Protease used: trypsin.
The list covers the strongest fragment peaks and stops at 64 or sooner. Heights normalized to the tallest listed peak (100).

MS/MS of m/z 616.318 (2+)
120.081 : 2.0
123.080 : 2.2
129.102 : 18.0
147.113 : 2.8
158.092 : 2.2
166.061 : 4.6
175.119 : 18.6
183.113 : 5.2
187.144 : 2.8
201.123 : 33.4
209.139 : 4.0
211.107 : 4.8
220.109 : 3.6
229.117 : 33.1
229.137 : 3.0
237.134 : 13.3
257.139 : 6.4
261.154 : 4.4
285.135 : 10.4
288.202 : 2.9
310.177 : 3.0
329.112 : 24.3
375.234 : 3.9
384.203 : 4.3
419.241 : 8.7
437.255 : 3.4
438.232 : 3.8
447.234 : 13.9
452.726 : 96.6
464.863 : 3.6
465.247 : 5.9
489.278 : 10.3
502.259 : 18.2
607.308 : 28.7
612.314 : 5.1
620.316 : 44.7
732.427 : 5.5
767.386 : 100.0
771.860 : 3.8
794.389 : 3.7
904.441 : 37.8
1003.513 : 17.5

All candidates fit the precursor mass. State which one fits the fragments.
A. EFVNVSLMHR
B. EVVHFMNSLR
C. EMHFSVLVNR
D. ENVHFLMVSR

Choose B, EVVHFMNSLR.

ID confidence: secure
Annotated peaks:
mz,ion
120.081,immonium F
158.092,y1-NH3
175.119,y1
201.123,a2
209.139,internal-VH-CO
211.107,b2-H2O
229.117,b2
237.134,internal-VH
257.139,internal-HF-CO
285.135,internal-HF
288.202,y2
310.177,b3-H2O
375.234,y3
384.203,internal-VHF
447.234,b4-H2O
452.726,y7++
465.247,b4
489.278,y4
502.259,y8++
607.308,precursor-H2O++
612.314,b5
620.316,y5
767.386,y6
904.441,y7
1003.513,y8